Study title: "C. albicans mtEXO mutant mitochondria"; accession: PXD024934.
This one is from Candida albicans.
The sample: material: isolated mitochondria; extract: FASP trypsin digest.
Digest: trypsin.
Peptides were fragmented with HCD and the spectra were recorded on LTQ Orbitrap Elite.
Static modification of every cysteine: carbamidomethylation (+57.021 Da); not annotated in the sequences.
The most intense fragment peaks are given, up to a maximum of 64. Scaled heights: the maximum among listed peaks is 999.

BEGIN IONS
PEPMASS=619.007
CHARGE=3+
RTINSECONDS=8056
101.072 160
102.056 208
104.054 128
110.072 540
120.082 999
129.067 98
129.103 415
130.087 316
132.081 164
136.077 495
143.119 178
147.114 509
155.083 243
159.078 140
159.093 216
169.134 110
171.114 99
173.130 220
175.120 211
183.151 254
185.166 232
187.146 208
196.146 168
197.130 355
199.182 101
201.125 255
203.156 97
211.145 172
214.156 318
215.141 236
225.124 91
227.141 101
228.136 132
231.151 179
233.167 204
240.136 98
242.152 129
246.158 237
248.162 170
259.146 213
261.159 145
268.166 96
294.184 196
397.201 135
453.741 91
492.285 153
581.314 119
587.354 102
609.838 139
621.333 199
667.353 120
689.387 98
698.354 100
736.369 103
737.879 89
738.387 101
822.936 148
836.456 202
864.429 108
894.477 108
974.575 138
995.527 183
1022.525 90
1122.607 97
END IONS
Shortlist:
#1 LPGISETAHIFAGVDVTK	90%
Elemental formula: C84H135N21O26
Calculated monoisotopic mass: 1853.9887 Da
Share of listed intensity explained: 39%
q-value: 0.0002
Precursor neutral mass: 1853.999 Da
Annotated peaks:
ion	m/z
y1 +K	147.114
y2 +T	248.162
y7	689.387
y8 +F	836.456
y14++	737.879
y16++ +GI	822.936
y17+++ +P	581.314
b2 +LP	211.145
b3 +G	268.166
b9++	453.741
y1-H2O	129.103
y1-NH3	130.087
y12-NH3++	621.333
a2	183.151
internal AGV	228.136
E immonium	102.056
H immonium	110.072
F immonium	120.082
y14++ M+1	738.387